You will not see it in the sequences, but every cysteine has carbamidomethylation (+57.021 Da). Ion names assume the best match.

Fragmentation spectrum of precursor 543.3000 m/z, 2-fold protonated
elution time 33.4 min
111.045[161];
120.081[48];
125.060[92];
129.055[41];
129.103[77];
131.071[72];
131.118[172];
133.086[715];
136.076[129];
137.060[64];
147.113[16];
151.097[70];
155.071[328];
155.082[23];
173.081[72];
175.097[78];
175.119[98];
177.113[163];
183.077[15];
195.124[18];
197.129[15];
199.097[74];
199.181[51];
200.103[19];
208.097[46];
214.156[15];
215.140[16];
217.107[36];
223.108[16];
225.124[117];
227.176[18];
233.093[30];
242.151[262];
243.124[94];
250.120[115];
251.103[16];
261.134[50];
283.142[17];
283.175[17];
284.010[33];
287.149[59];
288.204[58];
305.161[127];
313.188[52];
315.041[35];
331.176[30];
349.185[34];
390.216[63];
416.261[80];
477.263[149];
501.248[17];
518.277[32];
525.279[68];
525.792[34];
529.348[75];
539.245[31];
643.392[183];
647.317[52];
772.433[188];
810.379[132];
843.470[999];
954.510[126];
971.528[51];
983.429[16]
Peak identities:
175.119  y1
200.103  QA internal
214.156  a2
225.124  b2-NH3
242.151  b2
288.204  y2
313.188  b3
416.261  y3
477.263  y8-H2O 2+
529.348  y4
539.245  b5-NH3
643.392  y5
772.433  y6
843.470  y7
954.510  y8-NH3
971.528  y8
Match: LQAENLQLR selected as M+1
Probability correct: 90%
Alternative assignments: none close
Calculated mass: 1083.6037 Da | Share of listed intensity explained: 40% | Cleavages seen: 8 of 8 | Species: Homo sapiens | Measured neutral mass: 1084.585 Da (M+1 peak)

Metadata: The sample was prepared from Homo sapiens. The digestion used trypsin. Fragmented by HCD.